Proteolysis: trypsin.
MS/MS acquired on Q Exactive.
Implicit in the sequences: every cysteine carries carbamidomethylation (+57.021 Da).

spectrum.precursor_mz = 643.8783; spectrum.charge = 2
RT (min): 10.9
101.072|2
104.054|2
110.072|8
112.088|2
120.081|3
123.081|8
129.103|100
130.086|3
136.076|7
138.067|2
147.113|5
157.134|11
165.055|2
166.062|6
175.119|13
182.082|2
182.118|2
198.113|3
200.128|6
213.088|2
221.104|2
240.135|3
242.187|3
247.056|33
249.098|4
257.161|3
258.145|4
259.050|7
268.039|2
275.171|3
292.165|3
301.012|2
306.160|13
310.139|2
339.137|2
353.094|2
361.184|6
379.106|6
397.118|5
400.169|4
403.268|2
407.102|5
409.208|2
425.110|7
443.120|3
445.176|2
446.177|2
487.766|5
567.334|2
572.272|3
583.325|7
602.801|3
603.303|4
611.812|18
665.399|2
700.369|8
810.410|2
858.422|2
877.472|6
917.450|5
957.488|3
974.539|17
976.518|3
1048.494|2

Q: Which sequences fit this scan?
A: AIKPPDVYKQK, high

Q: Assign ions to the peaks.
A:
* 101.072 = imm(Q)
* 129.103 = y1-H2O
* 130.086 = y1-NH3
* 136.076 = imm(Y)
* 147.113 = y1
* 157.134 = a2
* 257.161 = y2-H2O
* 258.145 = y2-NH3
* 275.171 = y2
* 403.268 = y3
* 487.766 = y8(2+)
* 665.399 = y5
* 877.472 = y7
* 957.488 = y8-NH3
* 974.539 = y8

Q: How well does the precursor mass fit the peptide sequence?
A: From the calculated m/z, 643.8770, an error of +2.0 ppm follows.

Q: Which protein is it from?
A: Large ribosomal subunit protein uL6 (rplF, A0A0K2G9V7), residues 150 to 160.

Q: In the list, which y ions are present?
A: y1, y2, y3, y5, y7 and y8.